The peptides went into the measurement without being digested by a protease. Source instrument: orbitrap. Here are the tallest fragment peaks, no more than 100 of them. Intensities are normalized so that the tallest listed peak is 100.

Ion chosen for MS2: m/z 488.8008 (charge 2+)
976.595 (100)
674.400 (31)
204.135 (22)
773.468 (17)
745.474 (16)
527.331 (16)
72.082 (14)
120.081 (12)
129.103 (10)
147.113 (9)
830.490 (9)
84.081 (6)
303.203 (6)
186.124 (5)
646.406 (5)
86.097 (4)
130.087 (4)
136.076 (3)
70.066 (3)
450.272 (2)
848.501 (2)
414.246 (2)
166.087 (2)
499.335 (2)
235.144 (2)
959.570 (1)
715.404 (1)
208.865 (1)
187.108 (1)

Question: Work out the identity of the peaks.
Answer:
147.113 → y1 +K
204.135 → y2 +G
303.203 → y3 +V
450.272 → y4 +F
414.246 → b4
527.331 → b5 +I
674.400 → b6 +F
773.468 → b7 +V
830.490 → b8 +G
129.103 → y1-18
130.087 → y1-17
186.124 → y2-18
187.108 → y2-17
499.335 → a5
646.406 → a6
745.474 → a7
976.595 → prec
72.082 → Imm-V
84.081 → Imm-K-17
86.097 → Imm-L/I
120.081 → Imm-F

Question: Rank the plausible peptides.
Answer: RVSAIFVGK, 0.99